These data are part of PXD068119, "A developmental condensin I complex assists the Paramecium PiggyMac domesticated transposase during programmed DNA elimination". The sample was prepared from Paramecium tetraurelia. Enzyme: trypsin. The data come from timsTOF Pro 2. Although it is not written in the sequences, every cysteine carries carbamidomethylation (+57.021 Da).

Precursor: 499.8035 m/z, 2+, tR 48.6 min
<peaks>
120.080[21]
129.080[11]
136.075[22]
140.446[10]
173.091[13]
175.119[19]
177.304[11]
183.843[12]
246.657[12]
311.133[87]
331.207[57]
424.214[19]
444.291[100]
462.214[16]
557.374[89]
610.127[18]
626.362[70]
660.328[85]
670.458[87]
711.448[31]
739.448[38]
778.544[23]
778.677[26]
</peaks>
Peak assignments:
a2 173.09
y1 175.12
b3-H2O 311.13
y3 331.21
b4-H2O 424.21
y4 444.29
y5 557.37
y6 670.46
Peptide call: EAQLILGVR
Chance of being right: 99%
Other possibilities: n/a
Formula: C44H79N13O13 | Share of listed intensity explained: 54% | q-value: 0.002 | Measured neutral mass: 997.592 Da | Residues the ladder does not order: E1-Q3, G7-V8